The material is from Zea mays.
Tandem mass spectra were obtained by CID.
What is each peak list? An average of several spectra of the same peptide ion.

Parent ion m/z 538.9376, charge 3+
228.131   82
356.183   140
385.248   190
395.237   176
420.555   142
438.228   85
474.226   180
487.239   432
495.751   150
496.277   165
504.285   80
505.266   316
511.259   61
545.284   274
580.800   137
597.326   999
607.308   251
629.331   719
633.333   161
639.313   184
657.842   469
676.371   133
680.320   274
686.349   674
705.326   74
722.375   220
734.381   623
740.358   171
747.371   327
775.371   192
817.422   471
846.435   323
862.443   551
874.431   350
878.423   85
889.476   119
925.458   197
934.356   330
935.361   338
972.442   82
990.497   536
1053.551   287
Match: DGAGGPAVQQHPDLPR 99%
Modified residues: none
Monoisotopic mass: 1613.7910 Da
Explained intensity: 51%
Stretches of unproven order: D1-A3, P12-D13, L14-R16
Peak assignments: 228.131 = int VQ, 356.183 = int VQQ, 385.248 = y3, 487.239 = y8-NH3²⁺, 495.751 = y8²⁺, 545.284 = y9²⁺, 580.800 = y10²⁺, 597.326 = y5, 629.331 = y11²⁺, 657.842 = y12²⁺, 686.349 = y13²⁺, 734.381 = y6, 862.443 = y7, 990.497 = y8